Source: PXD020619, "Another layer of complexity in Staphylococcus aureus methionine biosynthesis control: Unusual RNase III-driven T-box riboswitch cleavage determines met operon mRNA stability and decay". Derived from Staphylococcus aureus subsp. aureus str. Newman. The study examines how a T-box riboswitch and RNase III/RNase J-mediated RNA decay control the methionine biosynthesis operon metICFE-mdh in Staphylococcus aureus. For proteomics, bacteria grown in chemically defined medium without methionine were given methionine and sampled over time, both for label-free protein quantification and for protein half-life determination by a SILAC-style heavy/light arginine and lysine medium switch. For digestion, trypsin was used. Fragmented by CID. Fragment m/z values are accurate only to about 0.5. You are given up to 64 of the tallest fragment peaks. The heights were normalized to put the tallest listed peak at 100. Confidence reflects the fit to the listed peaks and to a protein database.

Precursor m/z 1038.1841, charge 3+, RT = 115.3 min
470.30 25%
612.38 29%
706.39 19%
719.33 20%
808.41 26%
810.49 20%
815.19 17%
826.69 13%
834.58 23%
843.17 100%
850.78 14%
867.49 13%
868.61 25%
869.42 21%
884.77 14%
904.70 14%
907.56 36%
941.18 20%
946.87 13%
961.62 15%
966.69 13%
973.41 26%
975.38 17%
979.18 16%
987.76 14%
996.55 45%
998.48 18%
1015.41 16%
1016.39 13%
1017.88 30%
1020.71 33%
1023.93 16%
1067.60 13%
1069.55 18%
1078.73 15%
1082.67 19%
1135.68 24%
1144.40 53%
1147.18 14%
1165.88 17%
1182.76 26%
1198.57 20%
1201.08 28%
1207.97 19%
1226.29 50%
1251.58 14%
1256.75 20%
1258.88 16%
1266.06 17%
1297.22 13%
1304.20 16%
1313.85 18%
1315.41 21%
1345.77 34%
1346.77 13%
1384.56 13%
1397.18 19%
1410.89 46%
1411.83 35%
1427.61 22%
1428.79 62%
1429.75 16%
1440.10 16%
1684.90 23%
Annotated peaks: 470.30 [y4], 810.49 [y7], 867.49 [y8], 996.55 [y9], 1067.60 [y10], 1182.76 [y11], 1345.77 [y12], 1684.90 [y15], 843.17 [y15++], 907.56 [y16++], 1144.40 [y20++], 1315.41 [y23++], 612.38 [b6], 826.69 [b8], 1069.55 [b10], 1198.57 [b11], 1428.79 [b13], 884.77 [b16++], 1256.75 [b23-H2O++], 1346.77 [y12 isotope], 1429.75 [b13 isotope]
Peptide candidates:
1) VVITAQTINEETEPELYDAEGNLINNSK[Label:13C(6)15N(2)] (99%)
Modifications: a heavy SILAC label on K28; Observed mass: 3111.530 Da